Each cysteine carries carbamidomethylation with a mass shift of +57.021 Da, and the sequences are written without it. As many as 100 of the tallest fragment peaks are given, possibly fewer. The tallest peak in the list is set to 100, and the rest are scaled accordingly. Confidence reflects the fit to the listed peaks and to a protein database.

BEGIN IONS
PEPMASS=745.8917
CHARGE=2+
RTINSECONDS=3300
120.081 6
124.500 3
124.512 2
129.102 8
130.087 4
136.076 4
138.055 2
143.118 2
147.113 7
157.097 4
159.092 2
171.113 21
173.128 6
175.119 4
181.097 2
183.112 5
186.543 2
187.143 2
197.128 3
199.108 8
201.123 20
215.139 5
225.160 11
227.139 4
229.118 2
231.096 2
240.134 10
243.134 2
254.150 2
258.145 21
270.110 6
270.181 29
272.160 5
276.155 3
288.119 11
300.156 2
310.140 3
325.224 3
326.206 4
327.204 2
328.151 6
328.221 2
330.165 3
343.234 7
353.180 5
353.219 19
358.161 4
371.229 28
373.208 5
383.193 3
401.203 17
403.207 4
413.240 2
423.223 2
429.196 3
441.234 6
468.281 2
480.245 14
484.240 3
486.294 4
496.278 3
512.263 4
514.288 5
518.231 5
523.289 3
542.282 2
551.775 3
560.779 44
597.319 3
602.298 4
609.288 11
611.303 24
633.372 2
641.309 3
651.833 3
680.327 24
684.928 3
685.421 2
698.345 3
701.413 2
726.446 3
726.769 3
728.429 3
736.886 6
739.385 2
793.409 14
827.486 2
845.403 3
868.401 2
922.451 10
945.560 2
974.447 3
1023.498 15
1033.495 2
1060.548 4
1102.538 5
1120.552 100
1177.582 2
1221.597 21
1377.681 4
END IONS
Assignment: LGVTPTEIAEGFEK
Match probability: 99%
Modified residues: none
Formula: C67H107N15O23
Calculated mass: 1489.7664 Da
Protein: T-complex protein 1 subunit theta (PSYICH_LOCUS4085, A0A9P0CHY5)
Residues: 121-134
Species: Psylliodes chrysocephalus
Measured neutral mass: 1489.769 Da
Stretches of unproven order: none
Fragment assignments: 120.08 (F immonium) | 129.10 (y1-H2O) | 130.09 (y1-NH3) | 143.12 (a2) | 147.11 (y1) | 157.10 (internal GV) | 171.11 (b2) | 173.13 (internal VT-CO) | 181.10 (internal TP-H2O) | 183.11 (internal VT-H2O) | 199.11 (internal TP) | 201.12 (internal VT) | 215.14 (internal EI-CO) | 231.10 (internal TE) | 243.13 (internal EI) | 258.15 (y2-H2O) | 270.18 (b3) | 276.16 (y2) | 300.16 (internal TPT) | 310.14 (internal PTE-H2O) | 328.15 (internal PTE) | 343.23 (a4) | 353.22 (b4-H2O) | 371.23 (b4) | 423.22 (y3) | 429.20 (internal TPTE) | 441.23 (internal PTEI) | 468.28 (b5) | 480.25 (y4) | 551.78 (y10-H2O++) | 560.78 (y10++) | 602.30 (y11-H2O++) | 609.29 (y5) | 611.30 (y11++) | 641.31 (internal PTEIAE) | 651.83 (y12-H2O++) | 680.33 (y6) | 736.89 (parent-H2O++) | 793.41 (y7) | 922.45 (y8) | 1023.50 (y9) | 1102.54 (y10-H2O) | 1120.55 (y10) | 1221.60 (y11) | 1377.68 (y13)

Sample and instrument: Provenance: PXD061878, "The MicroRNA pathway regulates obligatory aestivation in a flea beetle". Sample source (organism): Psylliodes chrysocephalus. The proteins were cleaved with trypsin. Spectra were recorded on Q Exactive using HCD fragmentation.